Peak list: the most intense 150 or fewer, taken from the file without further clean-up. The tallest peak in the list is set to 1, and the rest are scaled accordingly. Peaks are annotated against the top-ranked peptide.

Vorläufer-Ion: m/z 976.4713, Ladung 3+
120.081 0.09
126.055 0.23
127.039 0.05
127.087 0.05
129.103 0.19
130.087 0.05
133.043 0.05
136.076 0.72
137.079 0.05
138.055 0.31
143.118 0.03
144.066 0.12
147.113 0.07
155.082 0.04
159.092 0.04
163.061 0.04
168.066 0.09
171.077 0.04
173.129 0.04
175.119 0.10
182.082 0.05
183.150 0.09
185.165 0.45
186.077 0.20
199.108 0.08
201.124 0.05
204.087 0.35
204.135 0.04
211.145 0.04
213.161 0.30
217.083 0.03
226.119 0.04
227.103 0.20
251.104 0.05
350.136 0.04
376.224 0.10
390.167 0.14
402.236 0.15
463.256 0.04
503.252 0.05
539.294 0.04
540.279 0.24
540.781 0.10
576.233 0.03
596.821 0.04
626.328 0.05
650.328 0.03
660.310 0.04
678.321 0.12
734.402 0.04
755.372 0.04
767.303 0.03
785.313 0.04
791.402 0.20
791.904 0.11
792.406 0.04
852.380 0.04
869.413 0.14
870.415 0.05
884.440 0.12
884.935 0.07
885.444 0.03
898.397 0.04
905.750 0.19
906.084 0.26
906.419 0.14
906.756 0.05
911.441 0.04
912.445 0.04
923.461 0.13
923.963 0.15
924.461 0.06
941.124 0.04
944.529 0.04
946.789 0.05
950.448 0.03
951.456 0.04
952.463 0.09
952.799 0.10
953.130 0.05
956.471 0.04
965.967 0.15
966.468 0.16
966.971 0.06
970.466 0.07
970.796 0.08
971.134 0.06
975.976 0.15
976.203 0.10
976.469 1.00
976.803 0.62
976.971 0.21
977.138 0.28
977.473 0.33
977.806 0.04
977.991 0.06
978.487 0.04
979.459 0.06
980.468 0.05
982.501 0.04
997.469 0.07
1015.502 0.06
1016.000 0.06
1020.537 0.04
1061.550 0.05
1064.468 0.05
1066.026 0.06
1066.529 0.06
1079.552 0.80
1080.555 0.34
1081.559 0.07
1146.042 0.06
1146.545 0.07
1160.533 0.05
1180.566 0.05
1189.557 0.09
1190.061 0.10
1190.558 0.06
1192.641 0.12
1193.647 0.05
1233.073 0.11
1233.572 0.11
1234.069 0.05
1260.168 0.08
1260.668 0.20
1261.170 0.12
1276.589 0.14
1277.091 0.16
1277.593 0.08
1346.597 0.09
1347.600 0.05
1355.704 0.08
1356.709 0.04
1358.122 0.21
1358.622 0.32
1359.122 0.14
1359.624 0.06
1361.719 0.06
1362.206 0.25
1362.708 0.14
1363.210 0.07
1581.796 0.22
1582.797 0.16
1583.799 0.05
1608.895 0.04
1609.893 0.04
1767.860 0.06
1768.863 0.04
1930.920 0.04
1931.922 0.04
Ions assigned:
129.103  y1-H2O+
130.087  y1-NH3+
133.043  imm. C(cam)
136.076  imm. Y
137.079  imm. Y 13C
147.113  y1+
173.129  internal-TV-CO
183.150  internal-LP-CO
185.165  a2+
199.108  internal-PT
201.124  internal-TV
204.135  y2+
211.145  internal-LP
213.161  b2+
217.083  internal-ES
227.103  internal-EP
251.104  internal-YS
350.136  internal-YGE
376.224  b3+
390.167  internal-PEY
402.236  y4+
463.256  b4+
503.252  internal-PEYL
539.294  y5+
540.279  y10++
540.781  y10++ 13C
596.821  y11++
626.328  y6+
678.321  internal-PINESH
755.372  y7+
791.402  y14++
791.904  y14++ 13C
792.406  y14++ 13C2
852.380  y8-NH3+
869.413  y8+
870.415  y8+ 13C
884.440  y16++
884.935  y16++ 13C
885.444  y16++ 13C2
898.397  b8+
905.750  y24+++
906.084  y24+++ 13C
906.419  y24+++ 13C2
906.756  y24+++ 13C3
965.967  y17++
966.468  y17++ 13C
966.971  y17++ 13C2
970.466  precursor-H2O+++
970.796  precursor-H2O+++ 13C
971.134  precursor-H2O+++ 13C2
976.469  precursor+++
976.803  precursor+++ 13C
977.138  precursor+++ 13C2
977.473  precursor+++ 13C3
979.459  b9-H2O+
980.468  b9-H2O+ 13C
982.501  y9+
997.469  b9+
1015.502  y18++
1016.000  y18++ 13C
1061.550  y10-H2O+
1066.026  y19++
1066.529  y19++ 13C
1079.552  y10+
1080.555  y10+ 13C
1081.559  y10+ 13C2
1146.042  y20++
1146.545  y20++ 13C
1160.533  b10+
1189.557  y21++
1190.061  y21++ 13C
1190.558  y21++ 13C2
1192.641  y11+
1193.647  y11+ 13C
1233.073  y22++
1233.572  y22++ 13C
1234.069  y22++ 13C2
1276.589  y23++
1277.091  y23++ 13C
1277.593  y23++ 13C2
1346.597  b12+
1347.600  b12+ 13C
1355.704  y12+
1356.709  y12+ 13C
1358.122  y24++
1358.622  y24++ 13C
1359.122  y24++ 13C2
1359.624  y24++ 13C3
1581.796  y14+
1582.797  y14+ 13C
1583.799  y14+ 13C2
1767.860  y16+
1768.863  y16+ 13C
1930.920  y17+
1931.922  y17+ 13C
Possible sequences:
  LVYSSSC[+57.0215]TVYGEPEYLPINESHPTGK 99%
Modified residues: carbamidomethylation on C7 | Molecular formula: C130H195N31O44S | Calculated mass: 2926.3695 Da | Precursor error: +7.7 ppm | Intensity explained: 72% | Cleavages seen: 21 of 25 | Protein: UDP-glucose 4-epimerase (101741353, A0A8R2M623) | Position in protein: 138-163 | Species: Bombyx mori | Measured neutral mass: 2926.392 Da

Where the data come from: The sample was sourced from Bombyx mori. The study characterises the N-glycome and N-glycoproteome of the silkworm Bombyx mori larvae and pupae, including virus-susceptible and virus-resistant strains, and finds glucuronylated and phosphorylcholine-modified glycans. The deposited run is a HILIC-enriched tryptic glycopeptide sample used to identify which proteins carry these glycans. Conditions of this sample: extract: HILIC glycopeptide enrichment, trypsin in-solution digest. The proteins had been digested by trypsin. Peptides were fragmented with HCD and the spectra were recorded on Q Exactive HF.